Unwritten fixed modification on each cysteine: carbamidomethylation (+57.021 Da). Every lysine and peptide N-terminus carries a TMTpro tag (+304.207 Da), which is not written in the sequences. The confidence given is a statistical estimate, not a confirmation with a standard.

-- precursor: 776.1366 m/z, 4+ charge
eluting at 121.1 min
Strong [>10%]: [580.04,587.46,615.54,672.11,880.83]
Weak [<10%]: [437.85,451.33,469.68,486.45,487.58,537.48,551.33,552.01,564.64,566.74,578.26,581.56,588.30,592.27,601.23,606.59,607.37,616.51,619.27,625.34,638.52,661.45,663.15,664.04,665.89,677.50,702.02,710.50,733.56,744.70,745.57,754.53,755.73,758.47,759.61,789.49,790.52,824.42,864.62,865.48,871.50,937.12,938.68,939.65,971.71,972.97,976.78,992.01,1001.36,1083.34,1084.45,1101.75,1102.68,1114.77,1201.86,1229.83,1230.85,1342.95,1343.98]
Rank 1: GYIWNYGAIPQTW[+31.9898]EDPGHNDK
Est. probability: 0.80
Alternatives: anything else [0.20]
Interpreted peaks: y6 2+ (486.45) | b7 2+ (580.04) | y12 3+ (587.46) | b8 2+ (615.54) | b3 (638.52) | b9 2+ (672.11) | b4 (824.42) | y12 2+ (880.83) | y13 2+ (937.12) | b5 (938.68) | b5 isotope (939.65) | y6 (971.71) | y15 2+ (1001.36) | b8 (1229.83) | b8 isotope (1230.85) | b9 (1342.95) | b9 isotope (1343.98)

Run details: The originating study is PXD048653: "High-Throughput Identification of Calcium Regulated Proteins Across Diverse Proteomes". The sample under study is from Homo sapiens. Sample conditions: strain: HEK293T; material: cell lysate, soluble fraction after heating; treatment: thermal gradient 42-62 °C (PISA). The digesting enzyme was trypsin. Acquisition details: instrument Orbitrap Eclipse, fragmentation CID. Expect fragment mass errors of up to 0.5 m/z.